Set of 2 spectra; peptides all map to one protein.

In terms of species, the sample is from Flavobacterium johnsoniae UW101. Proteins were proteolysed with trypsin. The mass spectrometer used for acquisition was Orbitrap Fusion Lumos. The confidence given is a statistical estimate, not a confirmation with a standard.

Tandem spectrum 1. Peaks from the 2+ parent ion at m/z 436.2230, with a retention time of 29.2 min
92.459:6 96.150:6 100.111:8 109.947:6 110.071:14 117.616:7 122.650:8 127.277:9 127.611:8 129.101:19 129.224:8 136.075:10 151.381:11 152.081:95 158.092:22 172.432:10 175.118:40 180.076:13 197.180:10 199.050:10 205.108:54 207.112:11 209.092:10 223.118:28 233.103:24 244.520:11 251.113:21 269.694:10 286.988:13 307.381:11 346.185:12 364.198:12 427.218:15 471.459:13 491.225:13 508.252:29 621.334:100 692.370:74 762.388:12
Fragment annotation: imm H 110.071; a1 152.081; y1-NH3 158.092; y1 175.118; b1 180.076; a2 223.118; b2-H2O 233.103; b2 251.113; b3-H2O 346.185; b3 364.198; parent-H2O^2+ 427.218; y4-NH3 491.225; y4 508.252; y5 621.334; y6 692.370
Proposed peptides:
1) (ac)-HALFGER | fairly confident

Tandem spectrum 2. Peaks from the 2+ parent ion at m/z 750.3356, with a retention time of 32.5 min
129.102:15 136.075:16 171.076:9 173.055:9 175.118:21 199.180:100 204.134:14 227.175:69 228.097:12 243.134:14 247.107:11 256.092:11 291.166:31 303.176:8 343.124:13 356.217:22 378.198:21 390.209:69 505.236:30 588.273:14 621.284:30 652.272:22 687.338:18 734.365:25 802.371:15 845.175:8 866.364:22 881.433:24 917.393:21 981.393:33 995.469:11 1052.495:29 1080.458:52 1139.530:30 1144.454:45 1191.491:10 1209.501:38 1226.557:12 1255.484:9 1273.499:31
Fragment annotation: imm Y 136.075; y1 175.118; a2 199.180; b2 227.175; LE internal 243.134; y2 303.176; b3 356.217; y3 390.209; y4 505.236; y5-CH4SO 588.273; y5 652.272; y6-CH4SO 687.338; y7-CH4SO 802.371; y7 866.364; y8-CH4SO 917.393; y8 981.393; y9-CH4SO 1080.458; y9 1144.454; y10-CH4SO 1209.501; y10-H2O 1255.484; y10 1273.499
Proposed peptides:
1) LLEYDDVM(ox)N(deam)SQR | confident

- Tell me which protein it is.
  Protein translocase subunit SecA (secA, A5F9W6).

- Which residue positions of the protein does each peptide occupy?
  LLEYDDVMNSQR (796-807), HALFGER (816-822).

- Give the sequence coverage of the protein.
  covered=19; length=1114 residues; coverage=2%